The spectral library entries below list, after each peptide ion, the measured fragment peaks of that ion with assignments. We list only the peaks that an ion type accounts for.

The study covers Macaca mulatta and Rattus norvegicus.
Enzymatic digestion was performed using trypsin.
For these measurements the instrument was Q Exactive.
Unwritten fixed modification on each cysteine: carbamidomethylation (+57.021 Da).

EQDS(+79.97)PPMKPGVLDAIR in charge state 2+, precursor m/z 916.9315
129.102	68	int. GV-28
157.097	7	int. GV
175.118	31	y1
195.111	5	int. PP
240.097	9	b2-18
241.081	5	b2-17
357.194	7	int. PMK
359.238	32	y3
454.246	18	int. PPMK
587.349	4	y5
647.368	63	y12(2+)
681.875	8	y13-98(2+)
682.380	10	y13-98(2+) isotope
840.489	100	y8
867.943	69	parent-98(2+)
907.924	20	parent-18(2+)
968.586	10	y9
1196.678	21	y11
1293.718	10	y12
Chance of being right: 99%

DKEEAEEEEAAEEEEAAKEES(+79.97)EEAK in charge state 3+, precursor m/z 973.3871
201.086	50	int. EA
218.149	61	y2
226.117	86	b2-18
227.101	17	b2-17
231.096	17	int. EE-28
241.081	50	int. EE-18
244.128	63	b2
259.092	56	int. EE
312.118	21	int. EEA-18
330.127	18	int. EEA
355.160	65	b3-18
373.170	56	b3
388.135	14	int. EEE
458.225	17	y4-18
502.212	39	b4
545.253	15	y5-98
573.248	16	b5
674.300	18	y6-98
702.299	21	b6
803.339	62	y7-98
831.336	38	b7
931.424	54	y8-98
940.738	100	parent-98(3+)
960.385	20	b8
995.427	21	y18-98(2+)
1002.473	46	y9-98
1029.418	13	y8
1059.933	16	y19-98(2+)
1073.510	34	y10-98
1100.448	17	y9
1124.468	42	y20-98(2+)
1160.467	65	b10
1171.474	20	y10
1224.502	19	y22-98(2+)
1231.494	19	b11
1289.038	14	y23-98(2+)
1360.520	15	b12
1460.621	35	y13-98
1589.685	17	y14-98
1660.713	17	y15-98
Chance of being right: 99%

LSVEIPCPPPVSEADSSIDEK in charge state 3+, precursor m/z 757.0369
173.127	28	a2
195.111	24	int. PP
201.121	47	b2
217.079	26	int. SE
229.116	33	int. VE
230.093	25	int. PC-28
258.086	52	int. PC
276.153	25	y2
282.179	30	b3-18
316.147	34	int. SVE
381.210	25	int. PPVS
391.178	26	y3
391.230	38	int. PPPV
411.221	14	b4-18
429.231	80	b4
514.321	21	a5
542.314	44	b5
574.275	19	y5-17
591.297	22	y5
678.329	54	y6
687.320	85	y13(2+)
735.845	100	y14(2+)
793.354	56	y7
799.398	44	b7
864.384	61	y8
1080.456	94	y10
1276.575	69	y12
1373.641	47	y13
1470.674	44	y14
Chance of being right: 99%

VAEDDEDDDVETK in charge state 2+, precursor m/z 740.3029
102.054	50	imm E
129.101	98	y1-18
130.085	25	y1-17
143.117	77	a2
147.111	37	y1
171.111	100	b2
248.158	36	y2
300.152	8	b3
316.110	19	int. AED
359.191	18	y3-18
360.099	13	int. EDD
377.200	28	y3
476.265	24	y4
591.292	20	y5
706.315	16	y6
821.344	58	y7
950.384	29	y8
1065.411	46	y9
1180.437	40	y10
1291.465	13	y11-18
1292.462	15	y11-17
1309.469	14	y11
1380.506	16	y12
Chance of being right: 99%

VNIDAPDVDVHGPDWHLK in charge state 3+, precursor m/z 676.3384
147.112	24	y1
197.091	43	b2-17
214.118	100	b2
397.252	10	y3
425.202	11	b4-17
427.183	30	int. PDVD
583.334	42	y4
757.873	31	y13(2+)
852.438	57	y7
989.491	53	y8
1088.562	11	y9
1203.592	14	y10
Chance of being right: 99%